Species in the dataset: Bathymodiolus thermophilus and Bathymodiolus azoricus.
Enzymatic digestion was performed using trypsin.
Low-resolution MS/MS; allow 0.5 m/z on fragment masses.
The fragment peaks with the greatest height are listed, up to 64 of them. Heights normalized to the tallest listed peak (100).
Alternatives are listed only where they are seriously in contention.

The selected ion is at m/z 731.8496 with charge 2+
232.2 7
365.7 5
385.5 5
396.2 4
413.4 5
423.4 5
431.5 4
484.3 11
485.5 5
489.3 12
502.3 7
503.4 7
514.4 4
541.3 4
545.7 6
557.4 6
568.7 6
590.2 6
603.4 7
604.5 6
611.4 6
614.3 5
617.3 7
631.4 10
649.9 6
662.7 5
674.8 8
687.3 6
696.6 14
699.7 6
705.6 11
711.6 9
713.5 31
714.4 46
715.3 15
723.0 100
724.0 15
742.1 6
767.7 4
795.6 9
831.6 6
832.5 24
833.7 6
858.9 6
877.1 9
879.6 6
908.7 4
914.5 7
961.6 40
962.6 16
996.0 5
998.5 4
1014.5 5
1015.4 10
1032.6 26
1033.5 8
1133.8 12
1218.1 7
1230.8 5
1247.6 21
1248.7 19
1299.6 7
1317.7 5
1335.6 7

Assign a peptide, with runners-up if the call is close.
SQNTAETQNGWVK
Conf.: very high

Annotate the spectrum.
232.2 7 unknown
365.7 5 unknown
385.5 5 unknown
396.2 4 unknown
413.4 5 b4-H2O
423.4 5 unknown
431.5 4 unknown
484.3 11 b5-H2O
485.5 5 b5-H2O isotope
489.3 12 y4
502.3 7 b5
503.4 7 unknown
514.4 4 unknown
541.3 4 unknown
545.7 6 unknown
557.4 6 unknown
568.7 6 unknown
590.2 6 unknown
603.4 7 y5
604.5 6 unknown
611.4 6 unknown
614.3 5 b6-NH3
617.3 7 unknown
631.4 10 b6
649.9 6 unknown
662.7 5 unknown
674.8 8 unknown
687.3 6 unknown
696.6 14 unknown
699.7 6 unknown
705.6 11 unknown
711.6 9 unknown
713.5 31 unknown
714.4 46 b7-H2O or y6-NH3
715.3 15 unknown
723.0 100 parent-H2O^2
724.0 15 unknown
742.1 6 unknown
767.7 4 unknown
795.6 9 unknown
831.6 6 unknown
832.5 24 y7
833.7 6 y7 isotope
858.9 6 unknown
877.1 9 unknown
879.6 6 unknown
908.7 4 unknown
914.5 7 unknown
961.6 40 y8
962.6 16 y8 isotope
996.0 5 unknown
998.5 4 unknown
1014.5 5 b10-NH3
1015.4 10 unknown
1032.6 26 y9
1033.5 8 y9 isotope
1133.8 12 y10
1218.1 7 unknown
1230.8 5 unknown
1247.6 21 y11
1248.7 19 y11 isotope
1299.6 7 b12-NH3
1317.7 5 unknown
1335.6 7 unknown

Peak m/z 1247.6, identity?
You are looking at y11 at m/z 1247.6, which corresponds to the last 11 residues (NTAETQNGWVK), charge 1+.

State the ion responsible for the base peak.
m/z 723.0: parent-H2O^2, the whole peptide after loss of water.